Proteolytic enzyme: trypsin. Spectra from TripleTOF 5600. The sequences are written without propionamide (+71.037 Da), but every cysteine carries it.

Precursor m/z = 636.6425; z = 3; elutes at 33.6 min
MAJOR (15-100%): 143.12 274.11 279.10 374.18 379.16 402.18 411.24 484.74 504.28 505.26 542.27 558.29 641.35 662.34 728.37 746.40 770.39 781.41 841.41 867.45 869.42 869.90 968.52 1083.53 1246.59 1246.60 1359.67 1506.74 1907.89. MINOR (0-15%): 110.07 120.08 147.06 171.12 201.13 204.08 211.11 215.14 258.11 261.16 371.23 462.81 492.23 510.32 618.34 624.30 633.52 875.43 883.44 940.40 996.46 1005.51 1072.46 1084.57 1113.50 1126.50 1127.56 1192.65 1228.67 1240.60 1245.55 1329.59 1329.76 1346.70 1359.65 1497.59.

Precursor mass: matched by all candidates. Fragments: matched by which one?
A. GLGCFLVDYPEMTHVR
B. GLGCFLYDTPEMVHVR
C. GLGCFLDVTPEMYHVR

Choice B, GLGCFLYDTPEMVHVR. For the b and y ions, the match counts are 7 for A, 13 for B and 7 for C.

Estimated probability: 0.99
Peaks accounted for: 867.45 y7, 1506.74 y12, 869.42 y14++, 1246.59 y10, 411.24 y3, 1083.53 y9, 770.39 y6, 641.35 y5, 143.12 a2, 542.27 y9++, 662.34 b6, 374.18 a4, 402.18 b4, 1359.67 y11, 510.32 y4, 492.23 int LGCF, 120.08 imm(F), 261.16 int FL, 110.07 imm(H)